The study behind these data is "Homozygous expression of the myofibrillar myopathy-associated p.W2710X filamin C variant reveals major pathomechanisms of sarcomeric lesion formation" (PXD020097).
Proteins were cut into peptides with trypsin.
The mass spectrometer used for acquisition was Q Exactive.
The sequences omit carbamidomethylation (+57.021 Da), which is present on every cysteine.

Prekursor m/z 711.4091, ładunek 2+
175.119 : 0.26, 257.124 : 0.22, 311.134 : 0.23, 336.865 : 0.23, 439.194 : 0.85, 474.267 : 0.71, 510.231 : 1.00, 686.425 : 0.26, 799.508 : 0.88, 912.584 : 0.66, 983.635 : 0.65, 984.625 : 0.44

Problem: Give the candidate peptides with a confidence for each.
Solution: [Gln->pyro-Glu]-QAGAQALILVGLER (99%)

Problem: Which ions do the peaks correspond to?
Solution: 175.119 -> y1, 257.124 -> int. GAQ, 311.134 -> b4, 439.194 -> b5, 474.267 -> y4, 510.231 -> b6, 686.425 -> y6, 799.508 -> y7, 912.584 -> y8, 983.635 -> y9

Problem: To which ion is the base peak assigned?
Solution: What appears at m/z 510.231 is b6, namely the first 6 residues (QAGAQA), charge 1+.